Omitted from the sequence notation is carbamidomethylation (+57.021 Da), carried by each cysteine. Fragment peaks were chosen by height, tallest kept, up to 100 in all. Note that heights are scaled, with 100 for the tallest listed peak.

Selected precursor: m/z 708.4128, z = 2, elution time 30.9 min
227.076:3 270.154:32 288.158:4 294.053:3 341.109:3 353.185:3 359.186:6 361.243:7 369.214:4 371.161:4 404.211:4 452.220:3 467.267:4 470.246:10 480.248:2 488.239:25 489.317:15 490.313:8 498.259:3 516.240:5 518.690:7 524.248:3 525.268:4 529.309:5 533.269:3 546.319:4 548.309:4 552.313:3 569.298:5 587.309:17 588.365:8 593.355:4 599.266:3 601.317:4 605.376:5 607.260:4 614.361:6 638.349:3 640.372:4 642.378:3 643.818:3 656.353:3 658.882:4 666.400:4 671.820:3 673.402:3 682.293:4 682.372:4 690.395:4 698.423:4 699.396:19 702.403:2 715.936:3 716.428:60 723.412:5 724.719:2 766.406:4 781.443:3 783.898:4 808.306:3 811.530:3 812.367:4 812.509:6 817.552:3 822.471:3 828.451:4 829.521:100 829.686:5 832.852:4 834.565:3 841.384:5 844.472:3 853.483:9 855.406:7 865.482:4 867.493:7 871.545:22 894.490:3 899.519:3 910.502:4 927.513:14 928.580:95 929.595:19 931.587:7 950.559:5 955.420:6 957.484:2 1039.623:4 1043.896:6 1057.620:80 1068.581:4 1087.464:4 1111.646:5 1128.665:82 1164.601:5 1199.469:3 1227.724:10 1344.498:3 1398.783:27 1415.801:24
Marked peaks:
b3	288.158
b4	359.186
y3	361.243
b5	488.239
y9++	529.309
b6-H2O	569.298
b6	587.309
y5	588.365
y11++	614.361
b7-H2O	682.372
y6-H2O	698.423
precursor-H2O++	699.396
y6	716.428
b8	828.451
y7	829.521
a9	899.519
b9-NH3	910.502
b9	927.513
y8	928.580
y9-H2O	1039.623
y9	1057.620
y10-NH3	1111.646
y10	1128.665
y11	1227.724
precursor	1415.801
Possible identities:
1. TSVAEVLQVQTLK (very high, 99%)
Bond coverage: 9 of 12

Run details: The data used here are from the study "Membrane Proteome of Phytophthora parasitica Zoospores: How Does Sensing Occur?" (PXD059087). Material from Phytophthora nicotianae was analysed. Proteolysis was carried out with trypsin. For these measurements the instrument was timsTOF Pro.